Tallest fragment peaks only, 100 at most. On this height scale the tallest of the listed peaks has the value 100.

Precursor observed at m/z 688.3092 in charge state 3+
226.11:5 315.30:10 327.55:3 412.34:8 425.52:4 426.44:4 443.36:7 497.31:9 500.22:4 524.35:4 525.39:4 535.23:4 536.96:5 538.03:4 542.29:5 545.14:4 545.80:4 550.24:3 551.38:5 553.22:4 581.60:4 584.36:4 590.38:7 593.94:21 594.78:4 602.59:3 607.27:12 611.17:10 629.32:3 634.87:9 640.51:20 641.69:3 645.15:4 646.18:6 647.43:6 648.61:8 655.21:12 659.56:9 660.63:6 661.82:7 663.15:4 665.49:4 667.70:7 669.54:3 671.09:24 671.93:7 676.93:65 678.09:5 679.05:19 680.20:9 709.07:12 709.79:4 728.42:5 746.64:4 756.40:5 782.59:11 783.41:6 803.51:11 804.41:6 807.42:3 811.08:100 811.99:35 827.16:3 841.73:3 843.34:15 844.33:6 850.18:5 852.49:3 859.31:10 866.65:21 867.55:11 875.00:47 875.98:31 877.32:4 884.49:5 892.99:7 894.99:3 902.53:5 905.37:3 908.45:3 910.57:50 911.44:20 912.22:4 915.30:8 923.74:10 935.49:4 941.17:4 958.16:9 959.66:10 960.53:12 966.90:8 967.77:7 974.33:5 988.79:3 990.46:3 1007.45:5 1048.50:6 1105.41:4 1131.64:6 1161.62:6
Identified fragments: {"315.30": "b4+", "500.22": "b6+", "593.94": "y11++", "629.32": "b7-H2O+", "640.51": "y18+++", "655.21": "y6-NH3+", "659.56": "y12++", "709.07": "y13++", "728.42": "b8-H2O+", "782.59": "y14++", "811.08": "y15++", "859.31": "b9-H2O+", "875.00": "y16++", "877.32": "b9+", "910.57": "y17++"}
Proposed sequence: GSVAQGFVMN(deam)GENVEDHSGK (prob. 45%); or GSVAQGFVMNGEN(deam)VEDHSGK (prob. 35%)
Neutral mass: 2061.906 Da

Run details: Organisms in this study: Bathymodiolus thermophilus and Bathymodiolus azoricus. Sample details: material: gill tissue. Peptides were produced with trypsin as the protease. Fragment m/z values are accurate only to about 0.5.